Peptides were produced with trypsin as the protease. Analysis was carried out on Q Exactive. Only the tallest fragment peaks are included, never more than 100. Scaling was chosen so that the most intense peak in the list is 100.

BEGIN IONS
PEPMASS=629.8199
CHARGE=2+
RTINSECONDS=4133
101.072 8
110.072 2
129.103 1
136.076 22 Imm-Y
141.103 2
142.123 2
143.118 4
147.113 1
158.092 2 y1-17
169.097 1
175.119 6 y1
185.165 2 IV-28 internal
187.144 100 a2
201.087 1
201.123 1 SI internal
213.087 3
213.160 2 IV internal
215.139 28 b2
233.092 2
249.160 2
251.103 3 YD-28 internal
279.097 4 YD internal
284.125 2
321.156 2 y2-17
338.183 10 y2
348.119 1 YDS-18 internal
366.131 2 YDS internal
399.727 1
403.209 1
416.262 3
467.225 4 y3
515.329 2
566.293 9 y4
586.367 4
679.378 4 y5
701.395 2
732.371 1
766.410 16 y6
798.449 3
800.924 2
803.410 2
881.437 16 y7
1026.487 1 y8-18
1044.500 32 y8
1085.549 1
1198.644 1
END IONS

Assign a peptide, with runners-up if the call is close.
TLYDSIVEYR
Confidence: high

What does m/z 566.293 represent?
At m/z 566.293 the ion is y4, which denotes the last 4 residues (VEYR), charge 1+.